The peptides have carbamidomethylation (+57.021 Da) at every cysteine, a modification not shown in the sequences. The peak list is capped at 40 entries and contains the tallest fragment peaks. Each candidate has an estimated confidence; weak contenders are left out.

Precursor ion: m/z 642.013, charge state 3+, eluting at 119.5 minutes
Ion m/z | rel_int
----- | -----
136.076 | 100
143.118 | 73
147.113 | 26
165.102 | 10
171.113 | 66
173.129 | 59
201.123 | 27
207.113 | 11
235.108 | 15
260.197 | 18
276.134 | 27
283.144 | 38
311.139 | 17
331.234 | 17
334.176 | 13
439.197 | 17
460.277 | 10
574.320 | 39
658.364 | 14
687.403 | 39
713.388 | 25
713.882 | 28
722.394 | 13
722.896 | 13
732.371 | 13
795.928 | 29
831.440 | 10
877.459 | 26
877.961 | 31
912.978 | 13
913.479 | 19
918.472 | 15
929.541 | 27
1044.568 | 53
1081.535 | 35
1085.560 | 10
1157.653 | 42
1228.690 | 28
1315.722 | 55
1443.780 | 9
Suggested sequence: VAYFQSALDKLN(deam)EAIKL (0.90)
From protein: Tyrosine-protein phosphatase non-receptor type 23 (PTPN23, Q9H3S7)
Location: 270-286
Neutral mass: 1923.017 Da
Residues whose order the peaks leave open: K10-I15, K16-L17
Peak annotations:
  136.076 imm(Y)
  143.118 a(2)
  171.113 b(2)
  1315.722 y(12)
  1044.568 y(9)
  1157.653 y(10)
  877.961 y(15)²⁺ 13C
  795.928 y(14)²⁺
  1228.690 y(11)
  713.882 y(13)-NH3²⁺
  929.541 y(8)
  877.459 y(15)²⁺
  713.388 y(13)-H2O²⁺
  913.479 y(16)²⁺ 13C
  260.197 y(2)
  658.364 y(12)²⁺
  912.978 y(16)²⁺
  722.896 y(13)²⁺ 13C
  722.394 y(13)²⁺
  334.176 b(3)
  1443.780 y(13)

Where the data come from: The analysed material came from Homo sapiens. Sample details: strain: A549; material: cells; treatment: TNF-alpha; extract: diGly ubiquitin remnant enrichment, SCX fractionation; method: SILAC labelling; fraction: 2. The experiment used HCD for fragmentation.